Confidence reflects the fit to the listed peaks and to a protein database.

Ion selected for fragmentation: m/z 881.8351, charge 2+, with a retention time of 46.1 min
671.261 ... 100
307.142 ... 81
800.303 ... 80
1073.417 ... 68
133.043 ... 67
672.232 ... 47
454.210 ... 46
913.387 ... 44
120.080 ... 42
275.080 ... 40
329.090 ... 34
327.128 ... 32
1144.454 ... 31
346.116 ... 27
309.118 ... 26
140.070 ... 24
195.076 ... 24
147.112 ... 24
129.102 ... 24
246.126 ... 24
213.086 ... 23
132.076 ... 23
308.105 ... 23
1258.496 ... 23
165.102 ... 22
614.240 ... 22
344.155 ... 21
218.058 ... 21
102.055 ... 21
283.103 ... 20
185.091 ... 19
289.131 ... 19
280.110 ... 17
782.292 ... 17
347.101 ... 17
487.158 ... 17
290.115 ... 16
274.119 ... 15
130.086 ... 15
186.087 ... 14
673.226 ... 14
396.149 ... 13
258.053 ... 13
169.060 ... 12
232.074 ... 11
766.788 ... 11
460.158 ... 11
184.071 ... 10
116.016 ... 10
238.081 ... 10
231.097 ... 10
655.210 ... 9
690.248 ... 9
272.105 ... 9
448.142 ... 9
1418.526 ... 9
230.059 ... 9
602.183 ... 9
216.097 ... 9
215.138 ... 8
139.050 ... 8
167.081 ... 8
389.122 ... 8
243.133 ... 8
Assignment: ETNC(cam)NAC(cam)IEGC(cam)FC(cam)K, 99%
Mods: carbamidomethylation on C4, carbamidomethylation on C7, carbamidomethylation on C11 and carbamidomethylation on C13
Molecular formula: C68H107N21O26S4
Explained intensity: 80%
Bonds covered: 12 of 13
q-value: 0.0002
Order not fixed by the main ion series: E1-T2
Peak labels: [(147.112, "y1"), (307.142, "y2"), (454.210, "y3"), (614.240, "y4"), (671.261, "y5"), (800.303, "y6"), (913.387, "y7"), (1073.417, "y8"), (1144.454, "y9"), (1258.496, "y10"), (1418.526, "y11"), (766.788, "y12++"), (231.097, "b2"), (690.248, "b6"), (129.102, "y1-H2O"), (130.086, "y1-NH3"), (289.131, "y2-H2O"), (290.115, "y2-NH3"), (782.292, "y6-H2O"), (213.086, "b2-H2O"), (327.128, "b3-H2O"), (487.158, "b4-H2O"), (602.183, "b5-NH3"), (672.232, "b6-H2O"), (673.226, "b6-NH3"), (102.055, "a1"), (186.087, "internal NA"), (215.138, "internal IE-CO"), (216.097, "internal TN"), (218.058, "internal GC(cam)"), (232.074, "internal AC(cam)"), (243.133, "internal IE"), (246.126, "internal C(cam)I-CO"), (274.119, "internal C(cam)I"), (275.080, "internal NC(cam)"), (280.110, "internal C(cam)F-CO"), (308.105, "internal C(cam)F"), (329.090, "internal EGC(cam)-H2O"), (346.116, "internal C(cam)NA"), (347.101, "internal EGC(cam)"), (389.122, "internal NC(cam)N"), (460.158, "internal NC(cam)NA"), (120.080, "imm(F)"), (133.043, "imm(C(cam))")]

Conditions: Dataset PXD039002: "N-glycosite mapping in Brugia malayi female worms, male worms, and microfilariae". Sample origin: Brugia malayi. Experimental condition: material: microfilariae; time: microfilariae; treatment: PNGase F deglycosylation in 18O water; extract: total tryptic peptides (no enrichment). The proteins were cleaved with trypsin. Fragment spectra were generated by HCD and measured on Q Exactive.